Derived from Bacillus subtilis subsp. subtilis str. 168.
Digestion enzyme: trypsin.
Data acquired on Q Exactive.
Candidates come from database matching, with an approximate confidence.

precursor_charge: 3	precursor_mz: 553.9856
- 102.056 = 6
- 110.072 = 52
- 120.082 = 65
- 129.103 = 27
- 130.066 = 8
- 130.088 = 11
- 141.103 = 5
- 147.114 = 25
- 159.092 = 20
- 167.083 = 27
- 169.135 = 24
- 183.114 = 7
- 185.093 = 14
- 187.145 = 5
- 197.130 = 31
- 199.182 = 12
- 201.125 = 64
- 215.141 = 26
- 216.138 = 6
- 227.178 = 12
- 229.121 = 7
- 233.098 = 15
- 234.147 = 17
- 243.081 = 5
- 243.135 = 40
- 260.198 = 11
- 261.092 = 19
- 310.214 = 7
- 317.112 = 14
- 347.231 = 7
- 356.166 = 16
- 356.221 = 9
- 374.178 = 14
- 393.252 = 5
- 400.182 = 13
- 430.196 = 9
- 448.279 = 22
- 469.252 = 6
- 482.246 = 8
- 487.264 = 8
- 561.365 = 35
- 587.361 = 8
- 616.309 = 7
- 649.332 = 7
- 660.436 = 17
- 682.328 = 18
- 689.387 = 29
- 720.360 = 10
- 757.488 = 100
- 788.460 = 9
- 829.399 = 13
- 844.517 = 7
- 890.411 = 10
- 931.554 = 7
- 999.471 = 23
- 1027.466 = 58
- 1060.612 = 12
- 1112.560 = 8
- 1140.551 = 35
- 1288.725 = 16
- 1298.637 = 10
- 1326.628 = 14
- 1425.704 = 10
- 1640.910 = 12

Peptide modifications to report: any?
No, there is none to report.

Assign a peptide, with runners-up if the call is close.
EMILELSSPVITLSK, 0.90

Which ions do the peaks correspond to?
ion	m/z
a1	102.06
y1-H2O	129.10
y1-NH3	130.09
y1	147.11
y2-H2O	216.14
a2	233.10
y2	234.15
b2-H2O	243.08
b2	261.09
int. PVI	310.21
y3	347.23
b3-H2O	356.17
int. ILE	356.22
b3	374.18
y4	448.28
b4-H2O	469.25
b4	487.26
y5	561.37
b5	616.31
y6	660.44
y7	757.49
y8	844.52
y9	931.55

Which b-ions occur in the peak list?
b2, b3, b4 and b5.

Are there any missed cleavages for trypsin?
Missed sites: 0.

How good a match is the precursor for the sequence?
A theoretical m/z of 553.9794 puts the error at +11.1 ppm.